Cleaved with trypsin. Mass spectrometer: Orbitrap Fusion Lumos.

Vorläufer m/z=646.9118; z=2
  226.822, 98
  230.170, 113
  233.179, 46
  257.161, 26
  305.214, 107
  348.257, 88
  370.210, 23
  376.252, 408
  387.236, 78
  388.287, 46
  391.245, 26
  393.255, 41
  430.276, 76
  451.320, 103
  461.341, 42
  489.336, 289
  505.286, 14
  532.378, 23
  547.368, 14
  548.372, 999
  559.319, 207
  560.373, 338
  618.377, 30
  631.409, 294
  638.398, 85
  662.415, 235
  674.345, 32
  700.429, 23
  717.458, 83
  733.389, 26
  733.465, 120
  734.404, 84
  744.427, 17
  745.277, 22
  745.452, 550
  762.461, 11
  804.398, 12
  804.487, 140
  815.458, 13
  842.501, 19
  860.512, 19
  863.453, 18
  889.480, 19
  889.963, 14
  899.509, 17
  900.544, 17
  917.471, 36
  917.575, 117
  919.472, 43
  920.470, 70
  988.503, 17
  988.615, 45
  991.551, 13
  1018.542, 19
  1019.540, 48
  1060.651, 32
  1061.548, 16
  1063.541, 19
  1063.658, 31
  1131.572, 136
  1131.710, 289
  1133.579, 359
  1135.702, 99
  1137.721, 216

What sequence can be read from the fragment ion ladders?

The uncharged mass of the precursor at m/z 646.9118 (2+) is 1291.809 Da.

The y ladder begins at 19.018 (water plus a proton) and is read from the C-terminus:
y1 451.320: +432.302 = K(+304.21)
y2 548.372: +97.052 = P
y3 662.415: +114.043 = N
y5 804.487: +142.072 = a gap consistent with A + A
y6 917.575: +113.088 = L/I
MH+ minus the last y ion: 375.24 = A with the terminal +304.21

Starting from a proton (1.007), the b series reads from the N-terminus:
b1 376.252: +375.245 = A with the terminal +304.21
b2 489.336: +113.084 = L/I
b3 560.373: +71.037 = A
b4 631.409: +71.036 = A
b5 745.452: +114.043 = N
b6 842.501: +97.049 = P
Last b ion to MH+ minus water: 432.30 = K(+304.21)

The matching sequence is (tmtpro)-ALAANPK(tmtpro), which has a calculated mass of 1291.811 Da. The ladders do not distinguish L from I.

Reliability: very strong
Ions assigned: cleaved tag (305.214) | a1 (348.257) | LAAN internal (370.210) | b1 (376.252) | y1 (451.320) | a2 (461.341) | b2 (489.336) | a3 (532.378) | y2 (548.372) | b3 (560.373) | b4 (631.409) | parent-NH3 2+ (638.398) | y3 (662.415) | a5 (717.458) | b5 (745.452) | y5 (804.487) | b6 (842.501) | y6-NH3 (900.544) | y6 (917.575)
Probably mixed in: (tmtpro)-AIEDEGVVR/2 at m/z 646.36, with y4 (430.276) | y5 (559.319) | b3 (618.377) | y6 (674.345) | b6 (919.472) | b7 (1018.542)